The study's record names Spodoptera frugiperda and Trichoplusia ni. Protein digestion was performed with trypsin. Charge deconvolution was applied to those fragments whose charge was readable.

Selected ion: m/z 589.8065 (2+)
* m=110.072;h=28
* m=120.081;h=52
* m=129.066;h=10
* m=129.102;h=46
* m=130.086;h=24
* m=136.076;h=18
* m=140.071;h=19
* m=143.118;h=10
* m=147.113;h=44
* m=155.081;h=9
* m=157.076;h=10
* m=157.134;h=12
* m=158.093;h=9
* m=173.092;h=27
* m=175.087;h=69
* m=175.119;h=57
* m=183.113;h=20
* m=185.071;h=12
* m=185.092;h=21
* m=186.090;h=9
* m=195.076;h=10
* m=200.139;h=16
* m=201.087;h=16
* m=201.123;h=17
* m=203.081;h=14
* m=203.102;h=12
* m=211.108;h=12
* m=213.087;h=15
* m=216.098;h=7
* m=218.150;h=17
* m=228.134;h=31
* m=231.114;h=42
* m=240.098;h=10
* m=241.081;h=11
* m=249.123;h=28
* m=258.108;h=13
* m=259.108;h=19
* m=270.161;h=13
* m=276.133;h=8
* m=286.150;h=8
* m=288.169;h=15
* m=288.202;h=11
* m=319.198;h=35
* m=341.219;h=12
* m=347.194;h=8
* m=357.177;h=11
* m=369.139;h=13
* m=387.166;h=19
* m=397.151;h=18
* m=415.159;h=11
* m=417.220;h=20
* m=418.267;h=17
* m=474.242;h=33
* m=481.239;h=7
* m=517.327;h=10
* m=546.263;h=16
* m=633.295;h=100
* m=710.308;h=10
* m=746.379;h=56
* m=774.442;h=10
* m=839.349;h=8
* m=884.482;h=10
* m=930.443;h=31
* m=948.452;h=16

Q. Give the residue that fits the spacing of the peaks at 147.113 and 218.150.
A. The gap equals 71.037 and corresponds to alanine (A), which has a residue mass of 71.037.

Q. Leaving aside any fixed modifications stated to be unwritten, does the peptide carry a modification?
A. No, there is none to report.

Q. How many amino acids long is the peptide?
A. Peptide length = 10 residues.

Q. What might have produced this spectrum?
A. EFQEQVVTAK
Assignment confidence: 99%

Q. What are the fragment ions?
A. 120.081 is imm F, 129.102 is y1-H2O, 130.086 is y1-NH3, 147.113 is y1, 200.139 is y2-H2O, 201.123 is y2-NH3, 218.150 is y2, 249.123 is a2, 259.108 is b2-H2O, 319.198 is y3, 357.177 is internal EQV, 387.166 is b3-H2O, 418.267 is y4, 774.442 is y7, 884.482 is y8-H2O

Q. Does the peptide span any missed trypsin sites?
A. Missed cleavages: none.

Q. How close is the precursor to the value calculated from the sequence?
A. Error in ppm: +0.5 (calculated m/z 589.8062).

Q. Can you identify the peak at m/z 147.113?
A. The peak at m/z 147.113 is assigned to y1, which represents the last residue (K), charge 1+.

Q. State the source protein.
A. non-specific serine/threonine protein kinase (LOC118272441, A0A2H1WXW3, Spodoptera frugiperda), residues 276 to 285.